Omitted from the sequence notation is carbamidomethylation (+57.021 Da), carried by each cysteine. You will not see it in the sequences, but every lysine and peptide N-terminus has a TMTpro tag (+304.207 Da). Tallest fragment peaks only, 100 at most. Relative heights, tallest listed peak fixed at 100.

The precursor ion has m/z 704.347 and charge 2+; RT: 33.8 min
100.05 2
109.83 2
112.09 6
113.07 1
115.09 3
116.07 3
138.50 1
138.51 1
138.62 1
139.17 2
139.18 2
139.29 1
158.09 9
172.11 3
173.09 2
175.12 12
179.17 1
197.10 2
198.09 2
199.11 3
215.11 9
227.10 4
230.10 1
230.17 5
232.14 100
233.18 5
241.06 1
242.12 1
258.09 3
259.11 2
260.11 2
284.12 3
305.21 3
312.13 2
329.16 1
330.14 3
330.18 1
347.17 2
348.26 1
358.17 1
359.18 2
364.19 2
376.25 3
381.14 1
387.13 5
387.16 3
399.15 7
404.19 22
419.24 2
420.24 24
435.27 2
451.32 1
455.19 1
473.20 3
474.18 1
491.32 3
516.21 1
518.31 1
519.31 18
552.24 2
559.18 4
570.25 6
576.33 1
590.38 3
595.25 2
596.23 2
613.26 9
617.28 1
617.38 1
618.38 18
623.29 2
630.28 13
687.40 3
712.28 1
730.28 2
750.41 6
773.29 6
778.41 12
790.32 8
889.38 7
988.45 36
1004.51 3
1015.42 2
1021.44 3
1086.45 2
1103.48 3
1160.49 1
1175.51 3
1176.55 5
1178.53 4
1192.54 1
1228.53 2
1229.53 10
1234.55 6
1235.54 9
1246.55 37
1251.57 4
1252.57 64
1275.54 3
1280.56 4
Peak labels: {"y1 +R": 175.12, "y2 +G": 232.14, "y3 +D": 347.17, "y4 +G": 404.19, "y6 +PE": 630.28, "y7 +C": 790.32, "y8 +V": 889.38, "y9 +V": 988.45, "b1 +D": 420.24, "b2 +V": 519.31, "b3 +V": 618.38, "b4 +C": 778.41, "b6 +PE": 1004.51, "b8 +GD": 1176.55, "y1-NH3": 158.09, "y2-NH3": 215.11, "y3-H2O": 329.16, "y3-NH3": 330.14, "y4-NH3": 387.16, "y5-NH3": 516.21, "y6-NH3": 613.26, "y7-NH3": 773.29, "a2": 491.32, "a3": 590.38, "a4": 750.41, "int. PE-CO": 199.11, "int. PE": 227.10, "int. CP-CO": 230.10, "int. CP": 258.09, "int. VC": 260.11, "int. PEG": 284.12, "int. VVC": 359.18, "int. CPE": 387.13, "int. PEGD": 399.15, "immonium R-NH3": 112.09, "cleaved tag": 305.21}
Matches:
* DVVCPEGDGR, 0.99
Mods: only the fixed ones
Elemental formula: C51[13C]7H95N15[15N]2O21S
Intensity explained: 59%
Bonds covered: 8 of 9
Measured neutral mass: 1406.679 Da
Order not shown by the fragments: P5-E6

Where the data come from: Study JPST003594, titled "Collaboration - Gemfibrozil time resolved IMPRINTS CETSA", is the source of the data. The sample analysed here came from Homo sapiens. Recorded for this sample: strain: PC3; fraction: 18. The proteins underwent trypsin digestion. Peptides were fragmented with HCD and the spectra were recorded on Q Exactive.